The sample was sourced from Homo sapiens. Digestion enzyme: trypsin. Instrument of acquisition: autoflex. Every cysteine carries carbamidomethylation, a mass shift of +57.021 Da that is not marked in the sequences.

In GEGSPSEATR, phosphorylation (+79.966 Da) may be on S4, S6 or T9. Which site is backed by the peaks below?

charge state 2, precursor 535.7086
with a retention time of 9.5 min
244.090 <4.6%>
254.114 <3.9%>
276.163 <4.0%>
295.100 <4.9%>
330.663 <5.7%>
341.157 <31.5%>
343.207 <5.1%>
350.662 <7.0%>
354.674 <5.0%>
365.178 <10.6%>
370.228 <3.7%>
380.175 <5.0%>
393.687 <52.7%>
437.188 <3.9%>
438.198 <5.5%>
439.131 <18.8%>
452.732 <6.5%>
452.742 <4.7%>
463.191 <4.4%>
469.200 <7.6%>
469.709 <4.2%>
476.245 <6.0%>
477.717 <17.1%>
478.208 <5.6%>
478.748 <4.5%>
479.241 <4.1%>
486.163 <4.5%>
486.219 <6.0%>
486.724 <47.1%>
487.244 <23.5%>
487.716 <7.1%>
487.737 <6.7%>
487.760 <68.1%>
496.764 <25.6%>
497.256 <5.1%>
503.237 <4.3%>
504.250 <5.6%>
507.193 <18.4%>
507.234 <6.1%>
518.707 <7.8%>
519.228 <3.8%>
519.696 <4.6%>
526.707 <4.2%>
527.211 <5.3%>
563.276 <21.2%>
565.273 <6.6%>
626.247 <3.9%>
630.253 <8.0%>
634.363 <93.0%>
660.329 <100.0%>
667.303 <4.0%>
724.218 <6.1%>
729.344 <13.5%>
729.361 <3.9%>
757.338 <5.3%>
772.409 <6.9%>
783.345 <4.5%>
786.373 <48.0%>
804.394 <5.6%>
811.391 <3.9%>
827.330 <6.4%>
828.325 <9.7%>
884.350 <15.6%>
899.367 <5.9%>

What is seen for y6^2 at 330.663, y5 at 563.276 and y6 at 660.329 fits S4 and does not fit S6. Evidence: y5 at 563.276, y6 at 660.329 and b7 at 724.218. Fits S4. Does not fit T9. The modification is placed on S4, which gives GEGS[Phospho]PSEATR.

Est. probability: 0.99
Identified fragments:
* 244.090 = b3
* 276.163 = y2
* 330.663 = y6^2
* 365.178 = y7-H3PO4^2
* 393.687 = y8-H3PO4^2
* 476.245 = y4
* 486.219 = int PSEAT
* 486.724 = precursor-H3PO4^2
* 507.193 = y9^2
* 526.707 = precursor-H2O^2
* 527.211 = precursor-H2O^2 13C
* 563.276 = y5
* 626.247 = b7-H3PO4
* 660.329 = y6
* 724.218 = b7
* 729.344 = y7-H3PO4
* 786.373 = y8-H3PO4
* 827.330 = y7
* 884.350 = y8